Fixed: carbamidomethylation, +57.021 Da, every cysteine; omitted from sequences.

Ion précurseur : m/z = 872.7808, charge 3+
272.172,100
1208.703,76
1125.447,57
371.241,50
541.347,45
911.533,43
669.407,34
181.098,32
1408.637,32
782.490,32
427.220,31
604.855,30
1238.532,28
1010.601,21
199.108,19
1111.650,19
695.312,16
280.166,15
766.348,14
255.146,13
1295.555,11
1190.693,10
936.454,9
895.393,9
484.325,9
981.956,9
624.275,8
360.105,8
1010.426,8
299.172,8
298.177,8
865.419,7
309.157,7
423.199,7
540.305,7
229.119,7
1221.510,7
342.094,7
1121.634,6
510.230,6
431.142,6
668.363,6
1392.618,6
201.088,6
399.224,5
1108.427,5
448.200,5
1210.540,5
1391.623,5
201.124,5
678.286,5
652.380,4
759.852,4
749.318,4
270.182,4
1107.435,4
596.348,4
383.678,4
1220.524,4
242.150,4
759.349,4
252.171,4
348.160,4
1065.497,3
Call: no reliable match
Neutral mass: 2615.321 Da

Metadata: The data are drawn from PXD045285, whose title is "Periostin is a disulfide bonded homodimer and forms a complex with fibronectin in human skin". Sampled organism(s): Homo sapiens. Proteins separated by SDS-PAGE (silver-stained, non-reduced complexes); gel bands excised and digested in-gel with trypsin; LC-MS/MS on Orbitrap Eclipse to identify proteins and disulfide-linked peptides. The sample: material: pulmonary fibroblasts; fraction: gel band 7; extract: silver-stained gel band, in-gel tryptic digest. Proteolysis: trypsin. The mass spectrometer used was Orbitrap Eclipse, with HCD as the fragmentation method.